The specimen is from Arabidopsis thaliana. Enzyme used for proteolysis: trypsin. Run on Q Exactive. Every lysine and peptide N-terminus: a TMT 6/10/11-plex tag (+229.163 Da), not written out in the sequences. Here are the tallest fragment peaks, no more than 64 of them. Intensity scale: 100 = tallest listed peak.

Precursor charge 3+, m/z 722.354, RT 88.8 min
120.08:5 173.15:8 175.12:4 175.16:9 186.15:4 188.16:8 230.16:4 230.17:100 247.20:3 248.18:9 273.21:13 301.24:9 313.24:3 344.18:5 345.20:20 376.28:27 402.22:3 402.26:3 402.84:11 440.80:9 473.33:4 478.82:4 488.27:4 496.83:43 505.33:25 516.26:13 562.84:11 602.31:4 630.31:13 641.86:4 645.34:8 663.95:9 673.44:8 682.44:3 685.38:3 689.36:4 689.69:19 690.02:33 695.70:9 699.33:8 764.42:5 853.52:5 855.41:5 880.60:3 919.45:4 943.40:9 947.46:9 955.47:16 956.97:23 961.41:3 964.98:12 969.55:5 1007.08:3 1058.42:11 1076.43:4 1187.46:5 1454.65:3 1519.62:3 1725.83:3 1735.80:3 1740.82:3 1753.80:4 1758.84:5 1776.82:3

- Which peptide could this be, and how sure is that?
  DGNNS[Phospho]EDDEFKK (99%)

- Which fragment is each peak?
  230.17 is whole tag | 690.02 is parent-H3PO4+++ iso1 | 376.28 is y1+ | 505.33 is y4++ | 345.20 is b1+ | 689.69 is parent-H3PO4+++ | 630.31 is b4+ | 516.26 is b3+ | 562.84 is y5++ | 1058.42 is b8-H3PO4+ | 943.40 is b7-H3PO4+ | 440.80 is y3++ | 699.33 is b5-H3PO4+ | 120.08 is imm. F | 1187.46 is b9-H3PO4+ | 488.27 is a3+ | 602.31 is a4+ | 880.60 is y3+ | 402.22 is b2+

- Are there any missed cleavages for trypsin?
  Total missed: 1 (after K11).